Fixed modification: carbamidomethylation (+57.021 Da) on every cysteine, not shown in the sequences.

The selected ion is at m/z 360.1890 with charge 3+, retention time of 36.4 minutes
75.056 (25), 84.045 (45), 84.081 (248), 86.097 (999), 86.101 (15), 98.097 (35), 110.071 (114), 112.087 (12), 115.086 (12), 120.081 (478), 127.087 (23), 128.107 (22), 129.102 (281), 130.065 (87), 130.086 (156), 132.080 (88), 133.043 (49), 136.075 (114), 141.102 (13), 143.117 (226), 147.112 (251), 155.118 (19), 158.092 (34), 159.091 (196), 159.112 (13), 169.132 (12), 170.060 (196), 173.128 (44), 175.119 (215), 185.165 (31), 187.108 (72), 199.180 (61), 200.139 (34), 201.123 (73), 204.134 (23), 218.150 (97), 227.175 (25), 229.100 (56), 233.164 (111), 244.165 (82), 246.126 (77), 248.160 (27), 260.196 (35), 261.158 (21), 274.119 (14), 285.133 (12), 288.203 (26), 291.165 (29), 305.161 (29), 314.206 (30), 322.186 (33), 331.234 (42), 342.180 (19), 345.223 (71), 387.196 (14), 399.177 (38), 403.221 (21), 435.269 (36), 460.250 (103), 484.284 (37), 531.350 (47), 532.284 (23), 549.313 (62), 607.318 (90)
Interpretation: CLFNHFLK (60%) / other (40%)
Neutral mass: 1077.545 Da
Labelled peaks: Imm-K-NH3 at 84.081 | Imm-L/I at 86.097 | Imm-H at 110.071 | Imm-F at 120.081 | y_1-H2O at 129.102 | y_1-NH3 at 130.086 | a_1 at 133.043 | y_1 at 147.112 | y_3++ at 204.134 | a_2 at 246.126 | y_2 at 260.196 | b_2 at 274.119 | internal FNH at 399.177 | y_6++ at 403.221

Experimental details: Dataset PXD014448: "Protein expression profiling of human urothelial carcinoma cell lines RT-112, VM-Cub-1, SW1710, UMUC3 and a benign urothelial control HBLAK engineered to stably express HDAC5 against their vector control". This one is from Homo sapiens. Sample details: strain: UM-UC-3; material: cultured cells; genotype: HDAC5 overexpression (lentiviral); health: urothelial carcinoma; medium: DMEM GlutaMAX with 10% fetal calf serum. The proteins had been digested by trypsin. MS2 spectra: HCD, acquired on Q Exactive.